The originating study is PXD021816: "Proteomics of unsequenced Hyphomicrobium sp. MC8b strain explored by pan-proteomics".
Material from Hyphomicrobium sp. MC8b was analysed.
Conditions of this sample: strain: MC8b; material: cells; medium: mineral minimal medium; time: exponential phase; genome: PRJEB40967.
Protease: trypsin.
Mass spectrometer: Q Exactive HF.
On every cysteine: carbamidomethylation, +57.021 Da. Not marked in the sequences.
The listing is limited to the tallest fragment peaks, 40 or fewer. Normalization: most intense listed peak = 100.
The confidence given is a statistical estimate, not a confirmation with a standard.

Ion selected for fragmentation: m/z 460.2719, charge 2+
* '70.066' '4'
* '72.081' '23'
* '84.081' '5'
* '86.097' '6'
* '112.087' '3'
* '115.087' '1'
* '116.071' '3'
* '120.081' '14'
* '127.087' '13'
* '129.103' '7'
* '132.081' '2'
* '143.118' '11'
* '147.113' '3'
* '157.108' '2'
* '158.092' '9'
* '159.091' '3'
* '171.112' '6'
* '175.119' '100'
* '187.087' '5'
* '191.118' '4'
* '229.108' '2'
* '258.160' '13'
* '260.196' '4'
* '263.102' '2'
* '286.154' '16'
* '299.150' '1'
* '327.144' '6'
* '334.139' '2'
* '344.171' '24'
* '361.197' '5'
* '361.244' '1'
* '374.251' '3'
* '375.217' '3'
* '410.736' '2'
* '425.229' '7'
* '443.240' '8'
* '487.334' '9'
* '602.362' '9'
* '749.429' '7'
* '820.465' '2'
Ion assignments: y1 +K at 147.113, y3 +AR at 374.251, y4 +L at 487.334, y5 +D at 602.362, y6 +F at 749.429, y6^2 at 375.217, y7 +A at 820.465, y7^2 at 410.736, b2 +VA at 171.112, y1-18 at 129.103, a2 at 143.118, int. AFD at 334.139, Imm-V at 72.081, Imm-K-17 at 84.081, Imm-L/I at 86.097, Imm-R-17 at 112.087, Imm-F at 120.081
Matches:
#1 VAFDLARK (near certain, 99%)
Mods: none
Calculated monoisotopic mass: 918.5287 Da
Precursor mass error: +0.6 ppm
Matched intensity: 33%
Backbone bonds with an ion: 6 of 7
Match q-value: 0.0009
Stretches of unproven order: A6-R7